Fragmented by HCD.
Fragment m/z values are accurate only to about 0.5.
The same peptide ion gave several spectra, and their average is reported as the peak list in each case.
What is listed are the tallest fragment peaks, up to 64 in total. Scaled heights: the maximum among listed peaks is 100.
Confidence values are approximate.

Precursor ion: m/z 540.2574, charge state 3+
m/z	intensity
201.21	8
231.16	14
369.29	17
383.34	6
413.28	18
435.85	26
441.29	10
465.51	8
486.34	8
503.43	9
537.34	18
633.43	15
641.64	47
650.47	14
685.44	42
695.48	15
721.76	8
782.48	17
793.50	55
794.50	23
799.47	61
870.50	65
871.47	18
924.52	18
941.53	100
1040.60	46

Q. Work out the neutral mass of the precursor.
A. The neutral mass is 1617.750 Da, from (m/z − 1.00728) × 3.

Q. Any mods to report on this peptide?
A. None to report.

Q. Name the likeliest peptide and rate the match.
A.
1. YGVQMVAANMQGHGR (confidence 99%)

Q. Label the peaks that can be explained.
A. 369.29 [y3], 435.85 [y8^2], 486.34 [y14^3], 537.34 [y5-NH3], 650.47 [y12^2], 685.44 [y6], 782.48 [y7-NH3], 799.47 [y7], 870.50 [y8], 871.47 [y8+i], 924.52 [y9-NH3], 941.53 [y9], 1040.60 [y10]

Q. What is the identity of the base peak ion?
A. The ion y9 accounts for m/z 941.53: the last 9 residues (AANMQGHGR), charge 1+.

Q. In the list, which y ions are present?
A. y3, y6, y7, y8, y9, y10, y12 and y14.